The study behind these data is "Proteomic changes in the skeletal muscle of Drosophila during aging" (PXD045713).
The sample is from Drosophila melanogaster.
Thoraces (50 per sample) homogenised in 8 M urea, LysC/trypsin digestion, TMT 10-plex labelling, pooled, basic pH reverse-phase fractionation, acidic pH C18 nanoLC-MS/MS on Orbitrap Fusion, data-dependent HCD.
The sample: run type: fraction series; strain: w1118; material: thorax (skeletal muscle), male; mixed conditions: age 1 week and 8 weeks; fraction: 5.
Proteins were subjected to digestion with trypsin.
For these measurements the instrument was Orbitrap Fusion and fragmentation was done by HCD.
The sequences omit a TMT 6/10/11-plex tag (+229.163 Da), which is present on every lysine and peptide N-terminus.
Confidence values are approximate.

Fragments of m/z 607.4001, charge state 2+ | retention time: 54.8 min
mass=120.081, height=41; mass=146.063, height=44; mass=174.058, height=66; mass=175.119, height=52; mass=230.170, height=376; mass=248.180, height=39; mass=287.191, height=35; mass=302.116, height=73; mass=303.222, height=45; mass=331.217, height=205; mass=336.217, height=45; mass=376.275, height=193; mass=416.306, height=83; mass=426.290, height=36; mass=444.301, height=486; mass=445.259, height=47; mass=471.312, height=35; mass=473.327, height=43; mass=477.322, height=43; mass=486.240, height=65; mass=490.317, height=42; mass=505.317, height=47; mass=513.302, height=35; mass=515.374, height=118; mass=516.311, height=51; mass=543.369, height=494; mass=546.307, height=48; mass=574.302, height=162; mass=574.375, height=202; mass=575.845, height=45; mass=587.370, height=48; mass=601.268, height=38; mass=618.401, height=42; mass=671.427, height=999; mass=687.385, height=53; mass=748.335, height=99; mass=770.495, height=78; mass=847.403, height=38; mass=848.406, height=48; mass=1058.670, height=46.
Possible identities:
1. TLVPPTK - very strong
PTMs: only the fixed ones | Monoisotopic mass: 1212.7848 Da | Mass error: +0.7 ppm | Matched intensity: 71% | Bond coverage: 6 of 6 | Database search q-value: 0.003 | Precursor neutral mass: 1212.786 Da
Explained peaks: 230.170: whole tag | 303.222: a1 | 331.217: b1 | 336.217: y4++ | 376.275: y1 | 416.306: a2 | 426.290: b2-H2O | 444.301: b2 | 477.322: y2 | 515.374: a3 | 543.369: b3 | 574.375: y3 | 671.427: y4 | 770.495: y5